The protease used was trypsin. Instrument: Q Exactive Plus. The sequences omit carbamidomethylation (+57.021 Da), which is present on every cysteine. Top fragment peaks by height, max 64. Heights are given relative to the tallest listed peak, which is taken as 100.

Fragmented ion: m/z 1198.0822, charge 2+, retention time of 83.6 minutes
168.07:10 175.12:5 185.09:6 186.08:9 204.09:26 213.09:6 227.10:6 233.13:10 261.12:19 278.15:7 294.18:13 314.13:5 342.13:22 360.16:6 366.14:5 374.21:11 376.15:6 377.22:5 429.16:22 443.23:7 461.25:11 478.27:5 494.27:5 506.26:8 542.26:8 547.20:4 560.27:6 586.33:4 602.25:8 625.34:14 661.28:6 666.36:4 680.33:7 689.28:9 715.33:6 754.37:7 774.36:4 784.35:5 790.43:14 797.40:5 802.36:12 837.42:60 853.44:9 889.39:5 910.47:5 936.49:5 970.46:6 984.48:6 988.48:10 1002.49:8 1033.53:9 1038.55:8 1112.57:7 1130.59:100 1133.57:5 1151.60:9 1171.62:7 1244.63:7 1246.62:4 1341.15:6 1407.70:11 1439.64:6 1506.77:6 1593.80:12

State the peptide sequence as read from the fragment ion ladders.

A precursor at m/z 1198.0822 with charge 2+ means a neutral mass of 2394.150 Da.

y series from the C-terminal end, starting value H2O + H+ (19.018):
y2 278.15: +259.13 = a mass that would fit K + M
y3 377.22: +99.07 = V
y4 478.27: +101.05 = T
y5 625.34: +147.07 = F
y7 837.42: +212.08 = a mass that would fit D + P
y8 936.49: +99.07 = V
y9 1033.53: +97.04 = P
y10 1130.59: +97.06 = P
y11 1244.63: +114.04 = N
y12 1407.70: +163.07 = Y
y13 1506.77: +99.07 = V
y14 1593.80: +87.03 = S
Step from the final y ion to the whole peptide (MH+): 801.36 = a stretch that the mass alone does not identify

b series, N-terminal end first, starting from the mass of a proton (1.007):
b2 185.09: +184.08 = a mass that would fit P + S
b3 314.13: +129.04 = E
b4 429.16: +115.03 = D
b6 689.28: +260.12 = a mass that would fit L/I + M(+15.99), or P + Y
b7 802.36: +113.08 = L/I
b8 889.39: +87.03 = S

From these steps alone: <gap 184.08>ED<gap 260.12>LSVYNPPV<gap 212.08>FTV<gap 259.13>. Any L could be I.

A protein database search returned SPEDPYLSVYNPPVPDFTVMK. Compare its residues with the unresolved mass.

SP accounts for the 184.08 gap (calc. 184.085).
PY accounts for the 260.12 gap (calc. 260.116).
PD accounts for the 212.08 gap (calc. 212.080).
MK accounts for the 259.13 gap (calc. 259.135).
Peptide mass: 2394.145 Da (calculated).

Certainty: very strong, 99%
Peak labels:
1130.59	y10
837.42	y7
342.13	internal PED
429.16	b4
261.12	y2-NH3
625.34	y5
294.18	internal PPV
802.36	b7
1593.80	y14
374.21	internal PYL
461.25	y4-NH3
1407.70	y12
689.28	b6
1033.53	y9
602.25	internal PEDPY
506.26	internal PPVPD
278.15	y2
1244.63	y11
1112.57	y10-H2O
213.09	internal DP
661.28	a6
1506.77	y13
376.15	internal DPY
560.27	internal PDFTV
227.10	internal PE
360.16	internal PDF
715.33	internal PEDPYL
970.46	b9-H2O
185.09	b2
889.39	b8
784.35	b7-H2O
797.40	y14 2+
478.27	y4
377.22	y3
314.13	b3
936.49	y8
774.36	a7